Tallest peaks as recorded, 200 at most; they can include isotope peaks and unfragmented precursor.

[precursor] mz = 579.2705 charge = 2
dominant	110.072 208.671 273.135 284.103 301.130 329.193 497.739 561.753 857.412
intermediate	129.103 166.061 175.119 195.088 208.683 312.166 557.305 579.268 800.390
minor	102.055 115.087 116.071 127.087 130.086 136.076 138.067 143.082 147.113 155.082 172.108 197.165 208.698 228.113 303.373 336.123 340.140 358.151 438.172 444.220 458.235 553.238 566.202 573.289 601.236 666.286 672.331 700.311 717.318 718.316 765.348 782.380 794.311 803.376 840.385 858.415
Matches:
1) YHGQDVEPGR (confident)
Modifications: none
Molecular formula: C49H72N16O17
Precursor error: +0.3 ppm
Intensity explained: 69%
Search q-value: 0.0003
Order not shown by the fragments: P8-G9
Fragment matches:
* 857.412 = y8
* 301.130 = b2
* 329.193 = y3
* 497.739 = y9^2+
* 110.072 = imm H
* 273.135 = a2
* 557.305 = y5
* 175.119 = y1
* 312.166 = y3-17
* 579.268 = prec^2+
* 800.390 = y7
* 195.088 = int. HG
* 358.151 = b3
* 672.331 = y6
* 136.076 = imm Y
* 840.385 = y8-17
* 858.415 = y8 isotope
* 458.235 = y4
* 782.380 = y7-18
* 438.172 = int. HGQD
* 601.236 = b5
* 155.082 = int. PG
* 127.087 = int. PG-28
* 700.311 = b6
* 340.140 = b3-18
* 102.055 = imm E

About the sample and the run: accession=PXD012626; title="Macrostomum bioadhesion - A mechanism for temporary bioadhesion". organism=Macrostomum lignano. Recorded for this sample: strain: DV1; material: tail tissue; extract: deglycosylated. enzyme=trypsin. The fragmentation method was HCD, and the measurements were made on Q Exactive.